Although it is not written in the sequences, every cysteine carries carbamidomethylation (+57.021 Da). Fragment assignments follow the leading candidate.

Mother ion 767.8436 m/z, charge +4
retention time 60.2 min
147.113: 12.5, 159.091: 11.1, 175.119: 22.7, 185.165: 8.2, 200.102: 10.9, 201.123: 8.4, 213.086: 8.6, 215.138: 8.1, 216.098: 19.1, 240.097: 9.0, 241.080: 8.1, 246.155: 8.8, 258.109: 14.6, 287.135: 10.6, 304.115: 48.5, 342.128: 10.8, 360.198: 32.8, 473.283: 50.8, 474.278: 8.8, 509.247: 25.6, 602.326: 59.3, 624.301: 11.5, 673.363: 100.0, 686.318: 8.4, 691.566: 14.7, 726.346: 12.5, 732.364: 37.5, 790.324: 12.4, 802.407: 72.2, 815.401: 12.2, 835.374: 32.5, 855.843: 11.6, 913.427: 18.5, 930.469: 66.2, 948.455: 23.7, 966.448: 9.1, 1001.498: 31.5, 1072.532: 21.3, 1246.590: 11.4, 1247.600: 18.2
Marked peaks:
175.119 → y1 +R
246.155 → y2 +A
360.198 → y3 +N
473.283 → y4 +I
602.326 → y5 +E
673.363 → y6 +A
802.407 → y7 +E
930.469 → y8 +Q
1001.498 → y9 +A
1072.532 → y10 +A
815.401 → b7
790.324 → b14^2
855.843 → b15^2 +M
913.427 → y8-17
200.102 → int(QA)
216.098 → int(SQ)
240.097 → int(QE-18)
258.109 → int(QE)
287.135 → int(ASQ)
What it could be: {"KKQEDADQDMMMAGMASQAAQEAEINAR": 0.90}
Mods: none; Calculated mass: 3067.3467 Da; Explained intensity: 63%; Bonds covered: 13 of 27; Taxon: Bos taurus; Neutral mass: 3067.345 Da

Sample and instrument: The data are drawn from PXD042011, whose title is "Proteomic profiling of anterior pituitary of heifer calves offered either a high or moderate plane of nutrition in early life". The sample is from Bos taurus. Experimental condition: material: anterior pituitary; time: 21 weeks of age. Protein digestion was performed with trypsin. The instrument in this experiment was Q Exactive HF; ions were fragmented by HCD.